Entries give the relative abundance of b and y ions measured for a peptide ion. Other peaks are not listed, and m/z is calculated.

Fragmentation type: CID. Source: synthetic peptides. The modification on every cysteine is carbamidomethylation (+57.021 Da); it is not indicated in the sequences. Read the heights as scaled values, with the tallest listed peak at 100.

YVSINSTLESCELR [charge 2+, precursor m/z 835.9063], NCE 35
263.139 9 b_2
288.203 6 y_2
350.171 9 b_3
417.246 15 y_3
463.255 3 b_4
547.761 4 y_9++
577.298 33 b_5
604.782 9 y_10++
661.324 6 y_11++
664.330 76 b_6
704.840 40 y_12++
754.375 5 y_13++
765.378 4 b_7
793.351 84 y_6
878.462 7 b_8
906.435 56 y_7
1007.483 53 y_8
1094.536 62 b_10
1208.558 100 y_10
1254.567 1 b_11
1321.642 15 y_11
1383.610 4 b_12
1408.674 53 y_12
1496.694 7 b_13

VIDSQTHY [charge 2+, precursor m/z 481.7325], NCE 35
182.081 2 y_1
213.160 24 b_2
319.140 2 y_2
328.187 6 b_3
391.196 4 b_7++
415.219 1 b_4
420.188 5 y_3
432.198 2 y_7++
543.277 3 b_5
548.246 1 y_4
635.278 8 y_5
750.305 100 y_6
781.384 3 b_7
863.389 4 y_7

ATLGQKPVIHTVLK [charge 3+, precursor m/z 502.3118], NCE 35
173.092 6 b_2
230.660 1 y_4++
260.197 2 y_2
299.190 7 y_5++
355.732 3 y_6++
359.265 1 y_3
453.792 7 y_8++
460.313 7 y_4
471.256 3 b_5
517.840 6 y_9++
523.311 4 b_10++
573.835 6 b_11++
581.869 2 y_10++
597.372 11 y_5
599.351 2 b_6
610.380 71 y_11++
623.369 6 b_12++
666.922 100 y_12++
679.911 18 b_13++
710.456 4 y_6
717.446 8 y_13++
795.472 4 b_8
906.577 10 y_8
908.556 4 b_9

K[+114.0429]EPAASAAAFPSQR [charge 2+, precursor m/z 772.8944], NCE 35
372.188 23 b_2
390.210 1 y_3
469.241 2 b_3
487.262 52 y_4
529.767 2 b_10++
540.278 6 b_4
578.293 2 b_11++
587.304 10 y_12++
611.315 13 b_5
634.331 23 y_5
651.826 1 y_13++
698.347 4 b_6
705.368 13 y_6
840.421 8 b_8
847.442 8 y_8
911.458 16 b_9
934.474 18 y_9
1005.511 12 y_10
1058.526 35 b_10
1076.548 1 y_11
1155.579 2 b_11
1173.601 100 y_12
1370.670 2 b_13

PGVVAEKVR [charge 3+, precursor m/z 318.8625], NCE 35
155.081 5 b_2
175.119 10 y_1
201.645 9 y_3++
254.150 4 b_3
266.166 2 y_4++
274.187 27 y_2
301.685 7 y_5++
341.200 1 b_7++
351.219 14 y_6++
353.218 8 b_4
390.734 3 b_8++
400.753 18 y_7++
402.282 14 y_3
424.255 8 b_5
429.264 100 y_8++
531.325 5 y_4
553.298 3 b_6
602.362 5 y_5

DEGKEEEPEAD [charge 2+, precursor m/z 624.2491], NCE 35
205.082 4 y_2
245.077 8 b_2
334.124 2 y_3
409.164 3 b_7++
430.193 5 b_4
431.177 88 y_4
502.214 2 y_9++
522.212 11 b_9++
557.730 84 b_10++
559.236 6 b_5
560.220 15 y_5
566.736 4 y_10++
688.278 22 b_6
689.262 7 y_6
817.321 100 b_7
818.305 39 y_7
914.374 3 b_8
946.400 1 y_8
1003.421 17 y_9
1043.416 18 b_9
1114.453 1 b_10

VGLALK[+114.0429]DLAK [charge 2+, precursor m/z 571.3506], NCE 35
218.150 10 y_2
270.181 16 b_3
331.234 14 y_3
341.218 19 b_4
401.245 9 y_6++
436.764 23 y_7++
446.261 36 y_4
454.302 18 b_5
493.306 49 y_8++
521.816 37 y_9++
688.399 100 y_5
696.440 23 b_6
801.483 87 y_6
811.467 13 b_7
872.520 68 y_7
924.551 18 b_8
985.604 5 y_8
995.588 28 b_9
1042.625 6 y_9

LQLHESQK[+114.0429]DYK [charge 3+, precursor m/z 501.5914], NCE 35
242.150 15 b_2
246.650 2 b_4++
310.176 72 y_2
311.171 12 b_5++
334.174 1 y_4++
354.687 2 b_6++
355.234 3 b_3
418.717 2 b_7++
425.203 7 y_3
441.719 4 y_6++
492.293 7 b_4
539.786 16 b_8++
574.770 12 y_8++
597.299 100 b_9++
621.336 4 b_5
631.312 89 y_9++
667.341 10 y_4
678.831 6 b_10++
695.341 32 y_10++
708.367 2 b_6
795.400 1 y_5
836.426 4 b_7
882.432 2 y_6
1011.474 3 y_7

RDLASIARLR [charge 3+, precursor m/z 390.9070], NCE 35
175.119 21 y_1
222.656 10 y_3++
228.632 3 b_4++
258.174 5 y_4++
272.135 17 b_2
288.203 11 y_2
314.716 6 y_5++
328.690 2 b_6++
358.232 13 y_6++
385.219 100 b_3
393.751 1 y_7++
442.259 57 b_8++
444.304 6 y_3
450.293 47 y_8++
456.257 24 b_4
498.801 65 b_9++
507.806 47 y_9++
515.341 9 y_4
543.289 31 b_5
628.425 3 y_5
656.373 8 b_6
715.457 2 y_6
727.410 2 b_7

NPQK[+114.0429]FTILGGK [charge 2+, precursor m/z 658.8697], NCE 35
261.156 10 y_3
340.162 3 b_3
374.240 12 y_4
487.324 7 y_5
528.795 1 b_8++
553.322 17 y_9++
582.299 7 b_4
585.817 2 b_10++
588.372 11 y_6
601.848 100 y_10++
729.368 4 b_5
735.440 24 y_7
830.416 2 b_6
943.500 4 b_7
977.578 14 y_8
1056.584 7 b_8
1105.636 3 y_9
1113.605 2 b_9
1170.627 2 b_10

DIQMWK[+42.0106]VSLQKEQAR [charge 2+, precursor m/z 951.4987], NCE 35
357.177 23 b_3
374.215 10 y_3
472.239 3 b_7++
480.267 1 y_8++
488.217 22 b_4
503.257 19 y_4
614.854 6 y_10++
631.352 29 y_5
674.297 16 b_5
707.894 25 y_11++
759.411 34 y_6
764.895 5 b_12++
773.414 27 y_12++
828.924 25 b_13++
837.443 27 y_13++
844.402 31 b_6
872.495 25 y_7
893.985 57 y_14++
943.471 18 b_7
959.527 100 y_8
1030.503 4 b_8
1058.595 92 y_9
1143.587 3 b_9
1228.701 78 y_10
1271.645 2 b_10
1414.780 38 y_11
1528.783 13 b_12
1545.821 21 y_12
1656.841 4 b_13
1673.879 1 y_13
1727.879 4 b_14

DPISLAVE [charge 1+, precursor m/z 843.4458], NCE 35
326.171 2 b_3
413.203 1 b_4
518.282 3 y_5
526.287 5 b_5
597.324 58 b_6
696.393 100 b_7